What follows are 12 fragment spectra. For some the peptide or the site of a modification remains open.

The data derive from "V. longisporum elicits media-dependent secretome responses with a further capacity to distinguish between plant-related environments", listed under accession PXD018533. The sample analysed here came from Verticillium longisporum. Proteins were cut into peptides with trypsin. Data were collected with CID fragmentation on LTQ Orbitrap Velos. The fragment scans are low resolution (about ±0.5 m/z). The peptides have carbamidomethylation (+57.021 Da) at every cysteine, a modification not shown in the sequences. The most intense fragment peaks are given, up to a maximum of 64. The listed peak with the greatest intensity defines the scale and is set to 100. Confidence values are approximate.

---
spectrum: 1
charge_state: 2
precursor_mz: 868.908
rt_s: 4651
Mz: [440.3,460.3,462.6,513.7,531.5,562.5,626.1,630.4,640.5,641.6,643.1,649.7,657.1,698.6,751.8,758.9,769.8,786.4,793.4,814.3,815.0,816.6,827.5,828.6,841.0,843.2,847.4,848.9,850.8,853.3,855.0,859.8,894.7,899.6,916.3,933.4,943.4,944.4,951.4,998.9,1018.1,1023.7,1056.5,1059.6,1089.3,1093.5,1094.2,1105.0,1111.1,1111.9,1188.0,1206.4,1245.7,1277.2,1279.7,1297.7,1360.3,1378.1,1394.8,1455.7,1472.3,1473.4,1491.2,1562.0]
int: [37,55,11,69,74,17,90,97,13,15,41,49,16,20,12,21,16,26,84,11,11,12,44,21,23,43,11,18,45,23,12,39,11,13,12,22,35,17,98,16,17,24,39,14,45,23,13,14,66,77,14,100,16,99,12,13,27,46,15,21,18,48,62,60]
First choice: unidentified

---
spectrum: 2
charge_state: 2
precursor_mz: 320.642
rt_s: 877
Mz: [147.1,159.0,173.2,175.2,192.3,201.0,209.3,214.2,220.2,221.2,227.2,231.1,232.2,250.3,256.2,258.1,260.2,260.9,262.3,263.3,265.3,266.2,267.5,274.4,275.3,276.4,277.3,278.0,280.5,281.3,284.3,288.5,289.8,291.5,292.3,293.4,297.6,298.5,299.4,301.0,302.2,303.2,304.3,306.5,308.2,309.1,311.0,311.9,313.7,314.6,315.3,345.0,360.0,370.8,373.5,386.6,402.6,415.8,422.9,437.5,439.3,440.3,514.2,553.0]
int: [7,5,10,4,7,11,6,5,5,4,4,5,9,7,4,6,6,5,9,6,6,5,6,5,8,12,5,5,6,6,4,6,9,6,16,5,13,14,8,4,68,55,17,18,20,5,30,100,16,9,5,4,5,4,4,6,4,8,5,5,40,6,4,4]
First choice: unassigned

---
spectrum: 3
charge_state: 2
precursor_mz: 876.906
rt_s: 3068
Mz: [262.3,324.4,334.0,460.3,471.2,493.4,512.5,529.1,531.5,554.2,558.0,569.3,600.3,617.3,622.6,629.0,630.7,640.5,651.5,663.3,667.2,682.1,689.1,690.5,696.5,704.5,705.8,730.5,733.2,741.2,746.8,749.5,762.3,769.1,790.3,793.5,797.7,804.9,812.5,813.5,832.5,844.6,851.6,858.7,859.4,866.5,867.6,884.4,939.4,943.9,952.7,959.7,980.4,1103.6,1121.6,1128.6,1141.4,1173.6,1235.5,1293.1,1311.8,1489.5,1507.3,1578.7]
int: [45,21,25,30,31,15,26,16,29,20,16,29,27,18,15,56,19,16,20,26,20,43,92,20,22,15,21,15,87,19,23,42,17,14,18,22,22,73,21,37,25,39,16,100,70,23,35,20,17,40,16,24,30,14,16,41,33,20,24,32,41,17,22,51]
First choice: unassigned

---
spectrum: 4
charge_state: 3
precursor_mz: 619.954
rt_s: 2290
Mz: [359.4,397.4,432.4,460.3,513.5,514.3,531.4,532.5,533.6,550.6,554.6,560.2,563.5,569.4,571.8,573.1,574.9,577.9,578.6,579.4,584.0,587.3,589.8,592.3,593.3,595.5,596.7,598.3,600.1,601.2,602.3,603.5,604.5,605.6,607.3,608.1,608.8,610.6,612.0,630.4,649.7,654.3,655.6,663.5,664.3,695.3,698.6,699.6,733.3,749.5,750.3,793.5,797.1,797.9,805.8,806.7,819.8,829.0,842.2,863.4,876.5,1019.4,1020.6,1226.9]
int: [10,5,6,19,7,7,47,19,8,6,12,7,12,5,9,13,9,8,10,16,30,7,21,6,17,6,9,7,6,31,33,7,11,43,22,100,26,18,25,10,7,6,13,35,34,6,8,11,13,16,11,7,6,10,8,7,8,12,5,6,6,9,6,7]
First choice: no confident match

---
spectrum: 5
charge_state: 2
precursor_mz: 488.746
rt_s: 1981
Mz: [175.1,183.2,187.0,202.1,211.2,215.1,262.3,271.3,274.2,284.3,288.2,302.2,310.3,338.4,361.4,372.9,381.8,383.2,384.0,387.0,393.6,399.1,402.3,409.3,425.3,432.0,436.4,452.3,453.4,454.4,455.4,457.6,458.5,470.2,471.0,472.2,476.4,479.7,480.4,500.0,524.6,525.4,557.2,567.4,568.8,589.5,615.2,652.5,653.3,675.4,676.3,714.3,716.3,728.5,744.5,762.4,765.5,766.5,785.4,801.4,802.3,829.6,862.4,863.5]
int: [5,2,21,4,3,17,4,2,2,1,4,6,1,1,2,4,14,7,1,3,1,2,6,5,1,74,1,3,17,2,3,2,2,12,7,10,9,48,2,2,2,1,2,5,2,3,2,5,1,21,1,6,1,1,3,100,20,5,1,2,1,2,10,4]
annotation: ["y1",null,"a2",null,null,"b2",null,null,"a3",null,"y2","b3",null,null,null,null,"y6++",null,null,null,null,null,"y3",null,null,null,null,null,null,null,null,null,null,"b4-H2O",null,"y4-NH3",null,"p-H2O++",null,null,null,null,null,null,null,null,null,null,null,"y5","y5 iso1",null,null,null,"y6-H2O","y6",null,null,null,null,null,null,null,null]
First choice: DVSWSNIR, probability 75%

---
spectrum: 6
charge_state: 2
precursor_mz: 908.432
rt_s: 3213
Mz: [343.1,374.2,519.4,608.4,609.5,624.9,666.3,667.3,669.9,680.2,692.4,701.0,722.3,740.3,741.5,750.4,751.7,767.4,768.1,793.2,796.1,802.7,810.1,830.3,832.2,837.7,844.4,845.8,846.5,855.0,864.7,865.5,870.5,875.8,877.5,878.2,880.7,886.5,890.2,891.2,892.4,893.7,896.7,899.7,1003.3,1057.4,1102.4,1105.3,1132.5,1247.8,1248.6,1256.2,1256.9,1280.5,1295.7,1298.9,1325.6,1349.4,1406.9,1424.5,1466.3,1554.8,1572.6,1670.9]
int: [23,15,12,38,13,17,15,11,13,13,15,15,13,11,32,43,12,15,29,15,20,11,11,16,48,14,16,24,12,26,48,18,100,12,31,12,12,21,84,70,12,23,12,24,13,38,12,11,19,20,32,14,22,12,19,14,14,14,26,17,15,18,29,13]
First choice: unidentified

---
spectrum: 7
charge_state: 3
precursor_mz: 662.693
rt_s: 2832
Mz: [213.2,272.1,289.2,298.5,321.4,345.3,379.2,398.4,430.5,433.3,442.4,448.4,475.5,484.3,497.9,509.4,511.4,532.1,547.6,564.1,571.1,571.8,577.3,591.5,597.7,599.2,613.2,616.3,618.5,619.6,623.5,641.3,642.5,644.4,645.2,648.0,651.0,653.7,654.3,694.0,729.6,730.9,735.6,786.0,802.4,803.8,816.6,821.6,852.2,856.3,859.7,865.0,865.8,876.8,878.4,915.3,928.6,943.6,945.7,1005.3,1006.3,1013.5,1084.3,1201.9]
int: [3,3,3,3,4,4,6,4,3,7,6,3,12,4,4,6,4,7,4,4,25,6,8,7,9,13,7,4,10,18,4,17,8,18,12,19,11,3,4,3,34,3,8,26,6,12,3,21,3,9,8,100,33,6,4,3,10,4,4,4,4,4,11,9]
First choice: no confident match

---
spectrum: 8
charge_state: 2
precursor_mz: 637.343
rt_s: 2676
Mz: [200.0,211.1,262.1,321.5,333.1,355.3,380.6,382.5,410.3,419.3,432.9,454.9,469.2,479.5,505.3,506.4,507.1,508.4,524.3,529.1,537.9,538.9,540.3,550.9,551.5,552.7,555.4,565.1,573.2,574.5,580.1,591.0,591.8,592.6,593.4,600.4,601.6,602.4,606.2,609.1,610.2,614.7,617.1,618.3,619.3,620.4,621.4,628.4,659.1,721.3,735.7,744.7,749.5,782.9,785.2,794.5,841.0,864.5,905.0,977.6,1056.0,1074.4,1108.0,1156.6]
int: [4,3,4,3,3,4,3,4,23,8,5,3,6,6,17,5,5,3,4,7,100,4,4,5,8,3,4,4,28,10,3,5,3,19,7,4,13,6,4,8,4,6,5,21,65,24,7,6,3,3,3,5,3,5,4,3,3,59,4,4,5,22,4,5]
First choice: unidentified

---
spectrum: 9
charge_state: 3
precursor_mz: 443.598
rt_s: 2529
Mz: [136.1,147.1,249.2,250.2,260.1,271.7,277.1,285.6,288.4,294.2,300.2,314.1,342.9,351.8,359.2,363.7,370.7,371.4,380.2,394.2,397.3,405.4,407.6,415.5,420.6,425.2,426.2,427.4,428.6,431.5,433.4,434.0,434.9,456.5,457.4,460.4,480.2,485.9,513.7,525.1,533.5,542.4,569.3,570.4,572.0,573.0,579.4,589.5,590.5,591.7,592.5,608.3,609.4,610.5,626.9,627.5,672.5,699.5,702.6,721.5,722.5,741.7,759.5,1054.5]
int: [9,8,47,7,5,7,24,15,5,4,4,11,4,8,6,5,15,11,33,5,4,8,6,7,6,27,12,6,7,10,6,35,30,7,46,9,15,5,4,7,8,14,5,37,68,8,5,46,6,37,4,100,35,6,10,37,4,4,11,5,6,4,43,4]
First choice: unknown

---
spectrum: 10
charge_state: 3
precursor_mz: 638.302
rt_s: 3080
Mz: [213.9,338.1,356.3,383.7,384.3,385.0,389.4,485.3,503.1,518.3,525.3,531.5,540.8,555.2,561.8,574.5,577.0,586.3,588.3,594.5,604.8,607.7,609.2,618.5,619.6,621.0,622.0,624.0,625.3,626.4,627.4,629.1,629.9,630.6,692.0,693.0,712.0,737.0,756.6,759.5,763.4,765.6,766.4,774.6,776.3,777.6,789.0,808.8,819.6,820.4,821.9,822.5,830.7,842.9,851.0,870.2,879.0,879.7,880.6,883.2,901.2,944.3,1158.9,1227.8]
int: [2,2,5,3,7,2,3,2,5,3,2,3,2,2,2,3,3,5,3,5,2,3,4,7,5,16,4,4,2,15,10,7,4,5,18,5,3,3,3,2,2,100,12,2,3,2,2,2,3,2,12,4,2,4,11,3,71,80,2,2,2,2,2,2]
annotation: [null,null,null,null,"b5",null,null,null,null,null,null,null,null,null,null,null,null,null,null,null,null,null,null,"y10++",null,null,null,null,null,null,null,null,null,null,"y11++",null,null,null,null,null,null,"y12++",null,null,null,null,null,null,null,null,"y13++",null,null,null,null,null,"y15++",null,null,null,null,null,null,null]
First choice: GVGGIFFDDLDETEKDR, probability 95%
Monoisotopic mass: 1911.8850 Da
Intensity explained: 41%
Bonds covered: 5 of 16
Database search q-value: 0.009

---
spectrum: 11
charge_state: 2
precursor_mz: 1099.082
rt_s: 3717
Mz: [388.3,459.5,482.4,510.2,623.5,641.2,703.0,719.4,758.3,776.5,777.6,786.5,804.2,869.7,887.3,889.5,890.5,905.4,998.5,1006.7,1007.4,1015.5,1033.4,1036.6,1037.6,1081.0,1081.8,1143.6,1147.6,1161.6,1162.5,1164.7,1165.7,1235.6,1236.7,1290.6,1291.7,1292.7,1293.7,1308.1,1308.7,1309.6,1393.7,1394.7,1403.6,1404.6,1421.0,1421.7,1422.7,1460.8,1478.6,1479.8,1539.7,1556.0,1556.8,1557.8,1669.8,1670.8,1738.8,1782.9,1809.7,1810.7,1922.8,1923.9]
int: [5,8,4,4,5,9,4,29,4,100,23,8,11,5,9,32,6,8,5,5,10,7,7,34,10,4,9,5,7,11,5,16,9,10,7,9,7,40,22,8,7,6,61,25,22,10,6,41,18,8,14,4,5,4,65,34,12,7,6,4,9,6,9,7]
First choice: unidentified

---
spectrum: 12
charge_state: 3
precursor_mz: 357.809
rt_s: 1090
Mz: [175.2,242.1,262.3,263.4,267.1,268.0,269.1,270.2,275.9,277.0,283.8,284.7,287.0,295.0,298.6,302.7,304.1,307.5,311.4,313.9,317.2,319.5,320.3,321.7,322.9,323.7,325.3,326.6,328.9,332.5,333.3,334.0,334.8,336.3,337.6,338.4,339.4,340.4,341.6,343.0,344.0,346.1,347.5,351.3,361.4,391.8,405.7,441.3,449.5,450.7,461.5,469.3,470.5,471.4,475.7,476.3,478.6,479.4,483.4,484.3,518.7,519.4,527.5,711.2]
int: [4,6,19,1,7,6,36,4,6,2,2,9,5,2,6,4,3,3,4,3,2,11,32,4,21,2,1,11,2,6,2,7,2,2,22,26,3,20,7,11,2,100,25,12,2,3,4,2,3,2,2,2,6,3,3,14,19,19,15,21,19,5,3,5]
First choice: not identified